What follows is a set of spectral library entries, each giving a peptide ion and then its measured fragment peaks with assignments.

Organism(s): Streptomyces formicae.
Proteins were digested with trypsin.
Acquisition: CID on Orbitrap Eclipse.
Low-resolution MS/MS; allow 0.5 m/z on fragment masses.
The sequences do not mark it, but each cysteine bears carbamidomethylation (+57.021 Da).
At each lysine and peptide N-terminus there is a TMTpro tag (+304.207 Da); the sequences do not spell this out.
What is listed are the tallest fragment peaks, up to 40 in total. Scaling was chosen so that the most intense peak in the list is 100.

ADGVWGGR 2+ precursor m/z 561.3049
<p m="175.1" h="1.9"/> y1;<p m="230.2" h="2.3"/>;<p m="272.1" h="4.7"/> y3-17;<p m="289.2" h="1.9"/> y3;<p m="376.3" h="5.6"/> b1;<p m="458.2" h="9.1"/> y4-17;<p m="475.2" h="3.7"/> y4;<p m="490.2" h="2.0"/>;
<p m="490.8" h="1.9"/>;<p m="491.2" h="79.1"/> b2;<p m="491.8" h="1.8"/>;<p m="540.2" h="2.8"/>;<p m="543.8" h="1.7"/>;<p m="548.3" h="2.1"/> b3;<p m="552.3" h="21.3"/> parent-18^2;<p m="619.4" h="2.3"/> a4;
<p m="631.4" h="100.0"/> y6;<p m="632.3" h="6.6"/> y6 M+1;<p m="647.4" h="19.3"/> b4;<p m="746.4" h="8.5"/> y7;<p m="833.5" h="15.8"/> b5;<p m="889.4" h="2.5"/>;<p m="890.4" h="7.2"/> b6;<p m="892.5" h="7.8"/>;
<p m="943.6" h="2.3"/>;<p m="947.5" h="10.2"/> b7;<p m="948.4" h="4.1"/> b7 M+1;<p m="960.5" h="24.8"/>;<p m="961.5" h="33.3"/>;<p m="962.5" h="9.9"/>;<p m="963.1" h="2.4"/>;<p m="963.5" h="12.1"/>;
<p m="964.5" h="15.1"/>;<p m="965.5" h="61.7"/>;<p m="966.5" h="55.6"/>;<p m="967.5" h="11.8"/>;<p m="989.4" h="2.1"/>;<p m="990.5" h="2.8"/>;<p m="993.4" h="2.8"/>;<p m="994.3" h="1.9"/>
Match probability: 99%

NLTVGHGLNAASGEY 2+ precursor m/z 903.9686
<p m="492.3" h="5.6"/> b7^2;<p m="532.2" h="4.4"/> b2;<p m="548.8" h="8.7"/> b8^2;<p m="605.9" h="19.8"/> b9^2;<p m="633.4" h="10.0"/> b3;<p m="641.4" h="34.4"/> b10^2;<p m="667.8" h="3.8"/>;<p m="668.4" h="4.5"/>;
<p m="676.9" h="48.8"/> b11^2;<p m="677.7" h="4.1"/>;<p m="711.4" h="20.5"/> y7;<p m="712.0" h="5.3"/>;<p m="720.4" h="19.8"/> b12^2;<p m="732.5" h="17.2"/> b4;<p m="739.9" h="9.4"/>;<p m="748.9" h="5.6"/>;
<p m="749.2" h="3.7"/>;<p m="789.5" h="12.7"/> b5;<p m="799.5" h="8.9"/>;<p m="804.4" h="6.5"/>;<p m="804.9" h="11.6"/>;<p m="813.5" h="100.0"/> b14^2;<p m="851.5" h="4.4"/>;<p m="869.0" h="14.0"/>;
<p m="872.6" h="5.2"/>;<p m="881.5" h="4.5"/> y9;<p m="886.0" h="12.4"/>;<p m="886.5" h="6.8"/>;<p m="894.9" h="9.9"/> parent-18^2;<p m="926.6" h="18.7"/> b6;<p m="1018.4" h="5.9"/> y10;<p m="1075.5" h="14.6"/> y11;
<p m="1096.7" h="14.7"/> b8;<p m="1174.5" h="5.5"/> y12;<p m="1210.7" h="6.4"/> b9;<p m="1275.7" h="4.1"/> y13;<p m="1281.7" h="5.5"/> b10;<p m="1646.8" h="4.1"/>;<p m="1649.8" h="4.4"/>;<p m="1651.8" h="4.7"/>
Match probability: 99%